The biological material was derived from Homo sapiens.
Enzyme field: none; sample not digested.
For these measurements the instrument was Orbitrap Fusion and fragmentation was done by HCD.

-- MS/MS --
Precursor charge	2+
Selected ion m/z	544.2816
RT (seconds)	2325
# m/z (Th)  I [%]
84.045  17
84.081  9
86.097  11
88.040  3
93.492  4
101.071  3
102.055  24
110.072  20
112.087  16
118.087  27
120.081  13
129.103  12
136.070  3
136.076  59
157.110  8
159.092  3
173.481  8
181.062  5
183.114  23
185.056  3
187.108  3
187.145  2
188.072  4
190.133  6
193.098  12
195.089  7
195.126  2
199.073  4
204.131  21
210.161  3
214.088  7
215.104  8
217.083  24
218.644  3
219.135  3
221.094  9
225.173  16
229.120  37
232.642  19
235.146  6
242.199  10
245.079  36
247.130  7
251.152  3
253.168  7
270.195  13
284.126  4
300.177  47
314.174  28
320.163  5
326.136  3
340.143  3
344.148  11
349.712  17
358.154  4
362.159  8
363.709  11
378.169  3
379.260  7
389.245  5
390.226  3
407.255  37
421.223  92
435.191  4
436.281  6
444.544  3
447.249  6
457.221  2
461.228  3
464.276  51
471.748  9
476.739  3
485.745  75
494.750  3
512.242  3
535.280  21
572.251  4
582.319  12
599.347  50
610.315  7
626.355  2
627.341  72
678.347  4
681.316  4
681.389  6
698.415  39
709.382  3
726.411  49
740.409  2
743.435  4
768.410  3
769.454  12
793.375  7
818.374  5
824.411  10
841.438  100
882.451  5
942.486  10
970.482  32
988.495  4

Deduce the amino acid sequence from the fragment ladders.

For precursor m/z 544.2816 and charge 2+: neutral mass 1086.549 Da.

y ladder (C-terminus first), start = water + proton (19.018):
y1 118.087: +99.069 = V
y2 247.130: +129.043 = E
y3 362.159: +115.029 = D
y4 461.228: +99.069 = V
y6 681.316: +220.088 = perhaps G + Y (order unknown)
y7 818.374: +137.058 = H
Subtract the last y ion from the whole peptide (MH+): 269.18 = perhaps L/I + R (order unknown)

b ladder, starting at 1.007 for a proton, read from the N-terminus:
b2 270.195: +269.188 = perhaps L/I + R (order unknown)
b3 407.255: +137.060 = H
b4 464.276: +57.021 = G
b5 627.341: +163.065 = Y
b6 726.411: +99.070 = V
b7 841.438: +115.027 = D
b8 970.482: +129.044 = E
From: last b ion; to: whole peptide (MH+ - H2O); difference: 99.06 = V

From these steps alone: (269.188 Da)HGYVDEV.

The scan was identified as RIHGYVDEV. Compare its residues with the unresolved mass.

RI accounts for the 269.188 gap (calc. 269.185).
The peptide's calculated mass is 1086.546 Da.

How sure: firm
Ion assignments: 118.087 [y1]; 247.130 [y2]; 362.159 [y3]; 461.228 [y4]; 681.316 [y6]; 818.374 [y7]; 270.195 [b2]; 407.255 [b3]; 464.276 [b4]; 232.642 [b4^2]; 627.341 [b5]; 314.174 [b5^2]; 726.411 [b6]; 363.709 [b6^2]; 841.438 [b7]; 421.223 [b7^2]; 970.482 [b8]; 485.745 [b8^2]; 229.120 [y2-H2O]; 344.148 [y3-H2O]; 253.168 [b2-NH3]; 389.245 [b3-H2O]; 390.226 [b3-NH3]; 447.249 [b4-NH3]; 610.315 [b5-NH3]; 709.382 [b6-NH3]; 824.411 [b7-NH3]; 476.739 [b8-H2O^2]; 242.199 [a2]; 379.260 [a3]; 436.281 [a4]; 599.347 [a5]; 698.415 [a6]; 942.486 [a8]; 535.280 [p-H2O^2]; 187.108 [internal-VD-CO]; 193.098 [internal-GY-CO]; 195.089 [internal-HG]; 215.104 [internal-VD]; 217.083 [internal-DE-CO]; 221.094 [internal-GY]; 245.079 [internal-DE]; 251.152 [internal-IH]; 320.163 [internal-GYV]; 358.154 [internal-HGY]; 378.169 [internal-YVD]; 435.191 [internal-GYVD]; 457.221 [internal-HGYV]; 84.045 [imm(E-H2O)]; 86.097 [imm(L/I)]; 88.040 [imm(D)]; 102.055 [imm(E)]; 110.072 [imm(H)]; 112.087 [imm(R-NH3)]; 136.076 [imm(Y)]